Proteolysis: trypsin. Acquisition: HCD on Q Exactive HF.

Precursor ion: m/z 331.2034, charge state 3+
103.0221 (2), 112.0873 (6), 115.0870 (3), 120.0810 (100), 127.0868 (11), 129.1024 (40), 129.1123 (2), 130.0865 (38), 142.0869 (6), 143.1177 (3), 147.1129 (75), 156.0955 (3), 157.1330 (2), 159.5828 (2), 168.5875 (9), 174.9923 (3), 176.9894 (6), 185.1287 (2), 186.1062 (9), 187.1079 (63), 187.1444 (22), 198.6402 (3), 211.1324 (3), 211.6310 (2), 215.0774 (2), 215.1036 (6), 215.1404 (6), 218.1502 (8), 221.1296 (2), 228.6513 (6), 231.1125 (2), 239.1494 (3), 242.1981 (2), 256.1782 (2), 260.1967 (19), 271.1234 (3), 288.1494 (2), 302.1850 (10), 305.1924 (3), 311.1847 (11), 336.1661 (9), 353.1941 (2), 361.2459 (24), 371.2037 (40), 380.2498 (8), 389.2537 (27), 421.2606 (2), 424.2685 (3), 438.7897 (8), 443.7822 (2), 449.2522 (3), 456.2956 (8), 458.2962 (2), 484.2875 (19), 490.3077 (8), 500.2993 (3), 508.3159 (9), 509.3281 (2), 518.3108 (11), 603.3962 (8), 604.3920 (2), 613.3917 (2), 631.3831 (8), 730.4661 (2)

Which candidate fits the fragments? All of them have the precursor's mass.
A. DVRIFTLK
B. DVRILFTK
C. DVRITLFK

Best fit: A
Count of matched b and y ions: 10 for A, 8 for B and 8 for C.

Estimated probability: 99%
Fragment annotation:
ion	m/z
immonium R-17	112.0873
immonium F	120.0810
y1-18	129.1024
immonium R	129.1123
y1-17	130.0865
y1	147.1129
b3(2+)	186.1062
a2	187.1079
int. TL-28	187.1444
b2	215.1036
int. TL	215.1404
int. VR	256.1782
y2	260.1967
b3-18	353.1941
y3	361.2459
b3	371.2037
y6-18(2+)	380.2498
y6(2+)	389.2537
y7(2+)	438.7897
a4	456.2956
b4	484.2875
y4-18	490.3077
y4	508.3159
int. RIFT	518.3108
y5-18	603.3962